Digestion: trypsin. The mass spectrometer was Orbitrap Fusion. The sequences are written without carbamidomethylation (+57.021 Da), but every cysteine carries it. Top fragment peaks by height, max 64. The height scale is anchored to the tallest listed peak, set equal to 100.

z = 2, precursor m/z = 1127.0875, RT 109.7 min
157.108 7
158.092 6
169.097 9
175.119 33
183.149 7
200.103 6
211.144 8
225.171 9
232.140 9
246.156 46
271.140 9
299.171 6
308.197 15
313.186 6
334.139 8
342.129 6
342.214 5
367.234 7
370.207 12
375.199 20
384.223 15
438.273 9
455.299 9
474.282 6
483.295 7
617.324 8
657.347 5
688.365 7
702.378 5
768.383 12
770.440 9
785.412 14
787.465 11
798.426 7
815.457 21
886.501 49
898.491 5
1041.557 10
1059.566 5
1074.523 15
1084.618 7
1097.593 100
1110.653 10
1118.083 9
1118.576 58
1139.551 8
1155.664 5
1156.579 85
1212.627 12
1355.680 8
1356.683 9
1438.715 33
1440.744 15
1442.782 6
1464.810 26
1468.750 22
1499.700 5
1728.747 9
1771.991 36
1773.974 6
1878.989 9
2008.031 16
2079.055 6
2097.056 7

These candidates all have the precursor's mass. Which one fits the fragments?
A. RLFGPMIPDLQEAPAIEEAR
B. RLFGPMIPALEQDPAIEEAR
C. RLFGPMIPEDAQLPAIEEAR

The answer is C, RLFGPMIPEDAQLPAIEEAR. Per candidate, the matched b and y ions number 15 for A, 15 for B and 21 for C.

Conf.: 99%
Interpreted peaks: y1 (175.119), y2 (246.156), y3 (375.199), y5 (617.324), y6 (688.365), y7 (785.412), y8 (898.491), y10 (1097.593), y11 (1212.627), y13 (1438.715), y19 (2097.056), b4 (474.282), b6 (702.378), b7 (815.457), b9 (1041.557), b10 (1156.579), b12 (1355.680), b13 (1468.750), b17 (1878.989), b18 (2008.031), b19 (2079.055), y1-18 (157.108), y1-17 (158.092), y7-17 (768.383), b7-17 (798.426), b10-17 (1139.551), a7 (787.465), p-18^2 (1118.083), p-17^2 (1118.576), int. PA (169.097), int. IP-28 (183.149), int. AQ (200.103), int. IP (211.144), int. AQL (313.186), int. PED (342.129), b12 iso1 (1356.683)